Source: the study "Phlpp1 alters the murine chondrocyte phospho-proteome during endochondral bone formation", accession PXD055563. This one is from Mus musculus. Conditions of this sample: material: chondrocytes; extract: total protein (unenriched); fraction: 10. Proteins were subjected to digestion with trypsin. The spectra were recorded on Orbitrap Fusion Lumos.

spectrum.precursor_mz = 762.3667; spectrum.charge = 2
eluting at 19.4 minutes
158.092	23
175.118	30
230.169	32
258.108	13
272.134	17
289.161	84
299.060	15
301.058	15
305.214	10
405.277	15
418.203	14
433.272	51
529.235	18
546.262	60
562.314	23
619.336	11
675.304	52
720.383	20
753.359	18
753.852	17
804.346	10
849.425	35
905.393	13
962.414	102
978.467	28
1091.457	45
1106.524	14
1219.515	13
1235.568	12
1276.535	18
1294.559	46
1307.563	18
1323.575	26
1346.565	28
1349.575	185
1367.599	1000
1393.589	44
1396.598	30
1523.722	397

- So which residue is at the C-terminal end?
  Arginine, R.

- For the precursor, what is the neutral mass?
  Evaluating 2 × (m/z − 1.00728) gives 1522.719 Da.

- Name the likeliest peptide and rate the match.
  [TMTpro]-QEGTEEQEGGR
Match confidence: 0.99

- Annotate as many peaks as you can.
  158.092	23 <y1-NH3>
175.118	30 <y1>
230.169	32 <unassigned>
258.108	13 <unassigned>
272.134	17 <y3-NH3>
289.161	84 <y3>
299.060	15 <unassigned>
301.058	15 <unassigned>
305.214	10 <whole tag>
405.277	15 <a1>
418.203	14 <y4>
433.272	51 <b1>
529.235	18 <y5-NH3>
546.262	60 <y5>
562.314	23 <b2>
619.336	11 <b3>
675.304	52 <y6>
720.383	20 <b4>
753.359	18 <precursor-H2O²⁺>
753.852	17 <precursor-NH3²⁺>
804.346	10 <y7>
849.425	35 <b5>
905.393	13 <y8>
962.414	102 <y9>
978.467	28 <b6>
1091.457	45 <y10>
1106.524	14 <b7>
1219.515	13 <unassigned>
1235.568	12 <b8>
1276.535	18 <unassigned>
1294.559	46 <unassigned>
1307.563	18 <unassigned>
1323.575	26 <unassigned>
1346.565	28 <unassigned>
1349.575	185 <unassigned>
1367.599	1000 <unassigned>
1393.589	44 <unassigned>
1396.598	30 <unassigned>
1523.722	397 <precursor>

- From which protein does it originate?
  Tyrosine-protein phosphatase non-receptor type 21 (Ptpn21, Q62136), residues 684 to 694.

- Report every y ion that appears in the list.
  y1, y3, y4, y5, y6, y7, y8, y9 and y10.

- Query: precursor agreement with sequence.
  Theoretical m/z = 762.3665, thus error = +0.3 ppm.

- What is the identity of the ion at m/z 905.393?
  It is y8 at m/z 905.393: the last 8 residues (TEEQEGGR), charge 1+.